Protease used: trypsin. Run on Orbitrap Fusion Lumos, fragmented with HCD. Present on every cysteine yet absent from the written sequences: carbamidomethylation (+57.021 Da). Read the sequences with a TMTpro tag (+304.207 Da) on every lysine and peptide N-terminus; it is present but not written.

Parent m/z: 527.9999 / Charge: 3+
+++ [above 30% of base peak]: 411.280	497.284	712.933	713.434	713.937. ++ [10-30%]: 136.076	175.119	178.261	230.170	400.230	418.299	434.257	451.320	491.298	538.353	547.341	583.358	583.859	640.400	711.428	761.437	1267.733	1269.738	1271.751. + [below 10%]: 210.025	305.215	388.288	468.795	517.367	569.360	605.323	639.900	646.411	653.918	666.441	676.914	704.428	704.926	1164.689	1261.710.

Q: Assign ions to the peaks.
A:
- y1, 175.119
- tag ion, 305.215
- y4(2+), 411.280
- b1, 418.299
- y5(2+), 468.795
- b2, 517.367
- b3, 646.411
- b6(2+), 653.918
- b4, 761.437
- y7, 1164.689

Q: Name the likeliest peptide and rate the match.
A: {"LVEDLKTR": "fairly confident, 95%"}

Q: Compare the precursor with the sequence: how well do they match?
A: +2.0 ppm, based on a calculated m/z of 527.9988.

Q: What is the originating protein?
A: Glutamate dehydrogenase 1, mitochondrial (Glud1, P26443), residues 85 to 92; number of other genes with the same peptide: 1.

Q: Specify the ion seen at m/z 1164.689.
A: For m/z 1164.689, the assignment is y7: the last 7 residues (VEDLKTR), charge 1+.